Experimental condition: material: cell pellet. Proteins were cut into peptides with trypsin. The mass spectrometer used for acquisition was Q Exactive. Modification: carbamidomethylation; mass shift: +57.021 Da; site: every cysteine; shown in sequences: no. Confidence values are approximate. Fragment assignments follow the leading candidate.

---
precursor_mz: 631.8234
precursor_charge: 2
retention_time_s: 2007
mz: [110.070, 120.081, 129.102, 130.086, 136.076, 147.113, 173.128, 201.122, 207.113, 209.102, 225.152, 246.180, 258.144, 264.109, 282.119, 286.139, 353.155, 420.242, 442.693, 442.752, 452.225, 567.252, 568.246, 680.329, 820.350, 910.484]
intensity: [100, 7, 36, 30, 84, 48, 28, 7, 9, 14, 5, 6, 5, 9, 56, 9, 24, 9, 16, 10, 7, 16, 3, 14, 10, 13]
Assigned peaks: 110.07 immonium H, 129.10 y1-18, 130.09 y1-17, 136.08 immonium Y, 147.11 y1, 209.10 internal HA, 246.18 y2, 264.11 b3-18, 282.12 b3, 286.14 internal AVD, 353.16 b4, 420.24 y4, 452.23 b5, 567.25 b6, 680.33 b7, 910.48 y8
Peptide candidates:
- SGHAVDIYSSVK: 0.99
Monoisotopic mass: 1261.6303 Da; Error: +1.6 ppm; Matched intensity: 83%; Bond coverage: 8 of 11; Observed mass: 1261.632 Da